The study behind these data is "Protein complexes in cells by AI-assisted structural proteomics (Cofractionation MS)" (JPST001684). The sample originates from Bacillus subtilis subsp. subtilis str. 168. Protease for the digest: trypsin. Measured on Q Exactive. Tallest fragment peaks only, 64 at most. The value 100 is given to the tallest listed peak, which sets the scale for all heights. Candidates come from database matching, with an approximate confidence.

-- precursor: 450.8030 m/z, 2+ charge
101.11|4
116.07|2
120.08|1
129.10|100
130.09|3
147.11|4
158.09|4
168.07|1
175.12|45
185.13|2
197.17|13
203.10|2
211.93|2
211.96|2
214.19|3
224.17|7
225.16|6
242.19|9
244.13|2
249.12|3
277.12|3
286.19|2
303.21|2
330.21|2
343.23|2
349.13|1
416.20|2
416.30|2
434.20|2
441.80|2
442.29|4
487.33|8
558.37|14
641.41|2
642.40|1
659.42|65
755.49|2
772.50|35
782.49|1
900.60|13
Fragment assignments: y1+ (175.12) | y2+ (303.21) | y3+ (416.30) | y4+ (487.33) | y5+ (558.37) | y6+ (659.42) | y6++ (330.21) | y7+ (772.50) | b2+ (242.19) | b3+ (343.23) | y1-NH3+ (158.09) | y2-NH3+ (286.19) | y6-H2O+ (641.41) | y6-NH3+ (642.40) | y7-NH3+ (755.49) | b2-H2O+ (224.17) | b2-NH3+ (225.16) | a1+ (101.11) | a2+ (214.19) | p-H2O++ (441.80) | p-NH3++ (442.29) | p+ (900.60) | int. AI (185.13) | int. TAA (244.13)
Best match: KLTAAIKR, secure, 99%
PTMs: none | Calculated monoisotopic mass: 899.5916 Da | Mass error: -0.2 ppm | Matched intensity: 63% | Order not shown by the fragments: none